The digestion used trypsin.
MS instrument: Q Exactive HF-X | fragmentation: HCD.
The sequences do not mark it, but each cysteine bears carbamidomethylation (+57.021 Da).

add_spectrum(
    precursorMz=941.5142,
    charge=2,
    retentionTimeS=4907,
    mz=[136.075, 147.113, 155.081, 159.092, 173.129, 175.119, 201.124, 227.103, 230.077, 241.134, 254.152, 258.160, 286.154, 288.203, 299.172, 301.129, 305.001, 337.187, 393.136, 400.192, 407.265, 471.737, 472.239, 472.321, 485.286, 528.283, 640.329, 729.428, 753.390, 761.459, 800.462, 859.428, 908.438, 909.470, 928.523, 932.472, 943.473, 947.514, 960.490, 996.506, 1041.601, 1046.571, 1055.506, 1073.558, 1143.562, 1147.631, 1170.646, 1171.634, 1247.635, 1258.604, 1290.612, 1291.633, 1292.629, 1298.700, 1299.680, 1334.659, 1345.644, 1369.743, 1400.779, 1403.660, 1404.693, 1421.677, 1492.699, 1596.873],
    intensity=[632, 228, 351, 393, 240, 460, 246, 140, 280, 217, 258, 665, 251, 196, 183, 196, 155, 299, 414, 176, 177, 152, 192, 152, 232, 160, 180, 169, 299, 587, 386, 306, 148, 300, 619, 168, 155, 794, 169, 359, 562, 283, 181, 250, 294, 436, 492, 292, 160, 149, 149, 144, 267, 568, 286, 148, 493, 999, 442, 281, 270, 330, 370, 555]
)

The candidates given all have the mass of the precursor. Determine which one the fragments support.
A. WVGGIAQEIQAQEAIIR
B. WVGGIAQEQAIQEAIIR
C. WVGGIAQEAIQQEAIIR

Answer: A

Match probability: 99%
Fragment assignments: immonium W 159.092, y1 175.119, a2 258.160, b2 286.154, y2 288.203, int(GGIA) 299.172, b4 400.192, y4 472.321, y6 729.428, y7 800.462, y8 928.523, y9 1041.601, y10 1170.646, y11 1298.700, y12 1369.743, y15 1596.873